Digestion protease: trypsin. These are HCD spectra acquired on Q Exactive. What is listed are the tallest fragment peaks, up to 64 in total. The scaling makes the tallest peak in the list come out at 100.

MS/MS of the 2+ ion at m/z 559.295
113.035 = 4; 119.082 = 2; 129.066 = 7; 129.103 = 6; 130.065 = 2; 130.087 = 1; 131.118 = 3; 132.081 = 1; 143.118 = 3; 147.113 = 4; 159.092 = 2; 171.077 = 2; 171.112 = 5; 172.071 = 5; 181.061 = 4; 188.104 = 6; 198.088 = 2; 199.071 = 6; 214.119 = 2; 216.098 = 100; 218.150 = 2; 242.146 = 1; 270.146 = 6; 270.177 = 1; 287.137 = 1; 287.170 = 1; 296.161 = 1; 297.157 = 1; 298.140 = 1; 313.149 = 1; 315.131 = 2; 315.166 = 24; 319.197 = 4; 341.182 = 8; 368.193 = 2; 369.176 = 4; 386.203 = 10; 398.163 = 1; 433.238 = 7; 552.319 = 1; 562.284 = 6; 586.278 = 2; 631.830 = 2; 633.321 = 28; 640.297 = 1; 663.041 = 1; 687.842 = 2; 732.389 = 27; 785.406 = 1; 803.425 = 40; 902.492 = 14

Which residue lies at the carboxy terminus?
That is lysine (K).

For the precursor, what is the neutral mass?
1116.575 Da, where the mass equals 2 times (m/z − 1.00728).

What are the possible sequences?
TNVAVAENTAK
Confidence: 0.99

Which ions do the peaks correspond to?
129.103,y(1)-H2O
130.087,y(1)-NH3
143.118,int. VA-CO
147.113,y(1)
171.112,int. VA
188.104,a(2)
198.088,b(2)-H2O
199.071,b(2)-NH3
214.119,int. NV
216.098,b(2)
218.150,y(2)
287.137,int. NTA
287.170,a(3)
297.157,b(3)-H2O
298.140,b(3)-NH3
315.131,int. AEN
315.166,b(3)
319.197,y(3)
368.193,b(4)-H2O
369.176,b(4)-NH3
386.203,b(4)
433.238,y(4)
562.284,y(5)
633.321,y(6)
732.389,y(7)
803.425,y(8)
902.492,y(9)

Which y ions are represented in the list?
y1, y2, y3, y4, y5, y6, y7, y8 and y9.